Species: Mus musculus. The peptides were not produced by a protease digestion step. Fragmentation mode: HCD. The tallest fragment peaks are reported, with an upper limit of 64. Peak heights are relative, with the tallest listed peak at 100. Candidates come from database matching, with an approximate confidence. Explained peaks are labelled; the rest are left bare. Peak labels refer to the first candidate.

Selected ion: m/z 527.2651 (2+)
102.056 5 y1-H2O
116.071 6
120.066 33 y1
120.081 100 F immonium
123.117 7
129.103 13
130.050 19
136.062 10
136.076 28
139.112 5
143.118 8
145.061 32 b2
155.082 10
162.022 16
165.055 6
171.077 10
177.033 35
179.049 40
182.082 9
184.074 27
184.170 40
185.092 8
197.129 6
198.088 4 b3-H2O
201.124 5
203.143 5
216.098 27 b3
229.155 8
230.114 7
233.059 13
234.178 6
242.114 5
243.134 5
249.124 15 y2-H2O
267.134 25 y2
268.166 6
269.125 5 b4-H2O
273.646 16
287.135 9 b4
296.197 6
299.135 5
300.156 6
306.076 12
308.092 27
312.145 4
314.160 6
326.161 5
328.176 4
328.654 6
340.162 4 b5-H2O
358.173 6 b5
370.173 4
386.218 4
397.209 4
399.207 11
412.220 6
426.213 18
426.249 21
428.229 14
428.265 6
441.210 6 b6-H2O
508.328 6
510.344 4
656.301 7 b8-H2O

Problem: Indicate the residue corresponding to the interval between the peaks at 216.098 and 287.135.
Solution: Gap: 71.037 | Match: alanine (A) | Residue mass: 71.037

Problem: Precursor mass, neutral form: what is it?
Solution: 1052.516 Da, the result of (m/z minus 1.00728) times 2.

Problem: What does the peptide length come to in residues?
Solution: The peptide has 11 residues.

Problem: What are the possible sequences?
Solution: SGAAATQSLFT - secure

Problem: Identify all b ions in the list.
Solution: b2, b3, b4 and b5.